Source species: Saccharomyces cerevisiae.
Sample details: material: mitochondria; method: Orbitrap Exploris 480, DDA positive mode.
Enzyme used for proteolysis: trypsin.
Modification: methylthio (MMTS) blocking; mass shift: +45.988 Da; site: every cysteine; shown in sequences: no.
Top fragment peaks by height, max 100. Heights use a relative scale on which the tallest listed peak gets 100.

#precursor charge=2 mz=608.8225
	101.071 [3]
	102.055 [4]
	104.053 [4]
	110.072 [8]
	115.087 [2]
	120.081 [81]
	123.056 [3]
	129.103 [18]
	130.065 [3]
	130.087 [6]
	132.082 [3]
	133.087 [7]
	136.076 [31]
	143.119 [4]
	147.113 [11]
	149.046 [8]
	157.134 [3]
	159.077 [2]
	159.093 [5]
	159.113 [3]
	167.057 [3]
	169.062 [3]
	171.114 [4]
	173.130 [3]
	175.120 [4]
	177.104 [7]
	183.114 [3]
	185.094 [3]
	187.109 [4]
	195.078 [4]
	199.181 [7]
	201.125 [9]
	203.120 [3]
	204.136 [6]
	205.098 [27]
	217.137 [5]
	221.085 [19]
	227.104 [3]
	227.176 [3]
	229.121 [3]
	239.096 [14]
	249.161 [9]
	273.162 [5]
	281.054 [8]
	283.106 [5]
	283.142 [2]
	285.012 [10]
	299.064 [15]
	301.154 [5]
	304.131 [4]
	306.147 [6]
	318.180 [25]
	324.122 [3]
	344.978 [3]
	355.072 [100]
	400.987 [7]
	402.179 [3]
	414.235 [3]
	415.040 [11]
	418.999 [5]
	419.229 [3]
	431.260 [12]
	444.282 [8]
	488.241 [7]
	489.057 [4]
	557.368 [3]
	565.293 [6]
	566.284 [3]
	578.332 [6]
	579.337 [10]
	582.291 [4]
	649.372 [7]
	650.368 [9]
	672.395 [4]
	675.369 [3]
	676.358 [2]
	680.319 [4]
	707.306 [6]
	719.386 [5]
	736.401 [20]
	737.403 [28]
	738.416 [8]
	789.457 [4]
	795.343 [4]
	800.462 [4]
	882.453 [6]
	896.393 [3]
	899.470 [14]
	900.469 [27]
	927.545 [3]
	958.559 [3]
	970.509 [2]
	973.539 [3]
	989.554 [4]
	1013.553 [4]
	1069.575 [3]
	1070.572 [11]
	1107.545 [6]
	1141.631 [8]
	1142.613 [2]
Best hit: FGLYSAFLNGK (prob. 0.99)
Elemental formula: C59H85N13O15
Precursor error: +1.3 ppm
Cleavages seen: 10 of 10
Protein's organism: Saccharomyces cerevisiae
Residues whose order the peaks leave open: none
Peak identities: 147.113 is y1, 204.136 is y2, 431.260 is y4, 578.332 is y5, 649.372 is y6, 736.401 is y7, 1069.575 is y10, 205.098 is b2, 318.180 is b3, 899.470 is b8, 129.103 is y1-H2O, 130.087 is y1-NH3, 187.109 is y2-NH3, 301.154 is y3-NH3, 414.235 is y4-NH3, 177.104 is a2, 306.147 is internal-SAF, 419.229 is internal-SAFL, 120.081 is imm. F, 136.076 is imm. Y